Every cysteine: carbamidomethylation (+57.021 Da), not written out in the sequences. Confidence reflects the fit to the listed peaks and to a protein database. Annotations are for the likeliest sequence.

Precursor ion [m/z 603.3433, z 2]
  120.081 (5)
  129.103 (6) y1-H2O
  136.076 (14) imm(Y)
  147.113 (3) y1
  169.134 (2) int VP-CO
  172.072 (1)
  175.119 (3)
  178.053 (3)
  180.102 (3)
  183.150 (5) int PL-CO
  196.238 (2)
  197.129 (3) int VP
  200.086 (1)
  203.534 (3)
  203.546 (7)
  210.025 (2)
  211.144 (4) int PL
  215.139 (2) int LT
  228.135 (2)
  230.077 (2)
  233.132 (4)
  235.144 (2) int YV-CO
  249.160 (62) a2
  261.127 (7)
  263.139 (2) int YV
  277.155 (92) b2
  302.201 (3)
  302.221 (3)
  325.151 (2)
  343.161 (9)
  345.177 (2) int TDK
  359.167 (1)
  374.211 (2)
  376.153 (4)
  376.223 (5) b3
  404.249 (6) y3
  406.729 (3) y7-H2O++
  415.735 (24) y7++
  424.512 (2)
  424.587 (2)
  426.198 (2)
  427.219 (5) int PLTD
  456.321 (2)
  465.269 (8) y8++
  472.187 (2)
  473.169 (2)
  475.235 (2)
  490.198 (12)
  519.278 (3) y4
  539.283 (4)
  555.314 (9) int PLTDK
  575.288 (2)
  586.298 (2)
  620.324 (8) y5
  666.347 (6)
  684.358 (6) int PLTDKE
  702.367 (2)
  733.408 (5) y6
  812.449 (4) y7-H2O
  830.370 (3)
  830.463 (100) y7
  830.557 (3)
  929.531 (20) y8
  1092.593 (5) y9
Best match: IYVPLTDKEK (confidence 0.99)
Chemical formula: C56H92N12O17
Calculated mass: 1204.6703 Da
Error: +1.4 ppm
Share of listed intensity explained: 78%
Backbone bonds with an ion: 8 of 9
Source protein: Protein-L-isoaspartate(D-aspartate) O-methyltransferase (PCMT1, P22061)
Position in protein: 212-221
Neutral mass: 1204.672 Da
Cleavage: one end was not made by the enzyme

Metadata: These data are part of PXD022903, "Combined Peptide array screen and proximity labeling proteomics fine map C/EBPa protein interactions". The specimen is from Homo sapiens. NB4 cells grown with 1 mM biotin and doxycycline for 24 h, RIPA lysis, neutravidin-agarose pulldown, LysC/trypsin digestion, C18 stage tips; Easy-nLC1200, 2 h C18 gradient, Q Exactive HF-X, DDA top20, label-free quantification. Experimental condition: strain: NB4; material: cells; genotype: BirA* ligase only (control); extract: neutravidin pulldown of biotinylated proteins; method: BioID, label-free DDA, Q Exactive HF-X. The sample was digested using trypsin. Which fragmentation method? HCD.